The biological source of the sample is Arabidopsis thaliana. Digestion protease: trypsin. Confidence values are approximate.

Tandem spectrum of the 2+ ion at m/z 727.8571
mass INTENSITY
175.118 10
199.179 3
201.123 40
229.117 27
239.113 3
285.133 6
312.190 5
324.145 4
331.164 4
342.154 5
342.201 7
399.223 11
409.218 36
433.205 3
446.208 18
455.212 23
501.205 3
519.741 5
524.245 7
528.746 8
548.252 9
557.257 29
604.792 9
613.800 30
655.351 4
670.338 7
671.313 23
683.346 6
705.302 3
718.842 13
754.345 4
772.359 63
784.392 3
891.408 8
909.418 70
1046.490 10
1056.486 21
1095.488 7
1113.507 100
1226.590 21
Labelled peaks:
- y1, 175.12
- y3, 409.22
- y4, 524.25
- y5, 671.31
- y6, 772.36
- y7, 909.42
- y7²⁺, 455.21
- y8, 1056.49
- y8²⁺, 528.75
- y9, 1113.51
- y9²⁺, 557.26
- y10, 1226.59
- y10²⁺, 613.80
- y11²⁺, 670.34
- b2, 229.12
- b3, 342.20
- b4, 399.22
- b6, 683.35
- b7, 784.39
- b9, 1046.49
- y6-H2O, 754.35
- y7-H2O, 891.41
- y7-H2O²⁺, 446.21
- y8-H2O²⁺, 519.74
- y9-H2O, 1095.49
- y9-H2O²⁺, 548.25
- y10-H2O²⁺, 604.79
- a2, 201.12
- a6, 655.35
- prec-H2O²⁺, 718.84
- int HT, 239.11
- int FH, 285.13
- int GFH, 342.15
- int HTFD, 501.21
Match: DLIGFHTFDYAR
Confidence: 99%
Modified residues: none | Molecular formula: C68H95N17O19 | Calculated mass: 1453.6990 Da | Error: +0.4 ppm | Backbone bonds with an ion: 10 of 11